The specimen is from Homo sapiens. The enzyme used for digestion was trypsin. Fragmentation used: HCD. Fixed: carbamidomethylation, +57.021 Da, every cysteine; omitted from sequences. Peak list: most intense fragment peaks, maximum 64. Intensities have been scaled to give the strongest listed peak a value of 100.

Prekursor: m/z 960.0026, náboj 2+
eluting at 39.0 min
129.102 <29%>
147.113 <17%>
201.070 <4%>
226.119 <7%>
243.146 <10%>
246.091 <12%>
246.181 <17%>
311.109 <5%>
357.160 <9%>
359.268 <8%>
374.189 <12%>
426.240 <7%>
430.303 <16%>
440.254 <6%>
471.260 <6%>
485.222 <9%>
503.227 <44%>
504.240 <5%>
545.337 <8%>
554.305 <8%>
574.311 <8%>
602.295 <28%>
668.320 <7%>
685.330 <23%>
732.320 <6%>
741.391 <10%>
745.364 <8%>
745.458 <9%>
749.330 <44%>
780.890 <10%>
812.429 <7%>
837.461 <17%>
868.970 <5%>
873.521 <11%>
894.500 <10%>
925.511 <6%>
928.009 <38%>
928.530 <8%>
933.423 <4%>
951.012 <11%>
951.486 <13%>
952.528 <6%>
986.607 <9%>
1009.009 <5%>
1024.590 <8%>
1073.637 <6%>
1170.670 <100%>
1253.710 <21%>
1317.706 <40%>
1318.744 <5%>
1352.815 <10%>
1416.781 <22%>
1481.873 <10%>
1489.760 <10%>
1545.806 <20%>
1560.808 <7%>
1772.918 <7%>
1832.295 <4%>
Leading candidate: MNKEVM[+15.9949]PSIQSLDALVK, confident
Modified residues: oxidation on M6; Intensity explained: 74%; Cleavages seen: 14 of 16; Species: Homo sapiens; Measured neutral mass: 1917.991 Da; Order taken from the database: M1-N2, S11-L12
Assignments:
| m/z | ion |
|---|---|
| 129.102 | y(1)-18 |
| 147.113 | y(1) |
| 243.146 | int(NK) |
| 246.091 | b(2) |
| 246.181 | y(2) |
| 357.160 | b(3)-17 |
| 359.268 | y(3) |
| 374.189 | b(3) |
| 430.303 | y(4) |
| 471.260 | int(NKEV) |
| 485.222 | b(4)-18 |
| 503.227 | b(4) |
| 545.337 | y(5) |
| 602.295 | b(5) |
| 745.364 | b(13)(2+) |
| 745.458 | y(7) |
| 749.330 | b(6) |
| 837.461 | y(15)(2+) |
| 873.521 | y(8) |
| 928.009 | p-64(2+) |
| 933.423 | b(8) |
| 951.012 | p-18(2+) |
| 951.486 | p-17(2+) |
| 986.607 | y(9) |
| 1073.637 | y(10) |
| 1170.670 | y(11) |
| 1253.710 | y(12)-64 |
| 1317.706 | y(12) |
| 1416.781 | y(13) |
| 1545.806 | y(14) |
| 1772.918 | b(16) |